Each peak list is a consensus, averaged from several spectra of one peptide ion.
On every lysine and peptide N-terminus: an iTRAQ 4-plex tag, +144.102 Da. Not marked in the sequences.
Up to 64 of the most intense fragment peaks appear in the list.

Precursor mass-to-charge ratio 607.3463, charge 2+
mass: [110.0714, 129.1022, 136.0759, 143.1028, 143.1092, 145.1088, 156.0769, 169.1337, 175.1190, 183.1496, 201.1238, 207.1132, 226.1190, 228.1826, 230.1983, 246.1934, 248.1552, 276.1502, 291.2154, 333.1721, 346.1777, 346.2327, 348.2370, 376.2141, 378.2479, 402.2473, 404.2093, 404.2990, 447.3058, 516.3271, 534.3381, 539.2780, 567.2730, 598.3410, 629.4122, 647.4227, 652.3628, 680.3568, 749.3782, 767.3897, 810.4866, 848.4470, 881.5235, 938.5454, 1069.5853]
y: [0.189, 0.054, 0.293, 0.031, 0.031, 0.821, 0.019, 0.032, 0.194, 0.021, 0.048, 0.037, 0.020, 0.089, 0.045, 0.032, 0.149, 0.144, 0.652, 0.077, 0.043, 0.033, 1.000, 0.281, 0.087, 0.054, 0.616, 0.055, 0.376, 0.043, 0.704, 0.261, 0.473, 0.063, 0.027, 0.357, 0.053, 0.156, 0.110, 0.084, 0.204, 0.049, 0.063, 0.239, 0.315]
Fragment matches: y1+ 291.2154 | y2+ 348.2370 | y3+ 447.3058 | y4+ 534.3381 | y5+ 647.4227 | y6+ 810.4866 | y7+ 881.5235 | y8+ 938.5454 | b1+ 276.1502 | b2+ 333.1721 | b3+ 404.2093 | b4+ 567.2730 | b5+ 680.3568 | b6+ 767.3897 | y4-H2O+ 516.3271 | y5-H2O+ 629.4122 | b6-H2O+ 749.3782 | b7-H2O+ 848.4470 | a1+ 248.1552 | a3+ 376.2141 | a4+ 539.2780 | a5+ 652.3628 | precursor-H2O++ 598.3410 | internal LS 201.1238 | imm. Y 136.0759 | tag ion 145.1088
What it could be:
* MGAYLSVGK [99%]
Molecular formula: C49[13C]6H92N12[15N]2O14S | Theoretical neutral mass: 1212.6780 Da | Explained intensity: 84% | Bond coverage: 8 of 8 | Protein: Leucine aminopeptidase (LAP, Q8IL11) | Order not fixed by the main ion series: none

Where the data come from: Organism: Plasmodium falciparum. How were the ions fragmented? By HCD.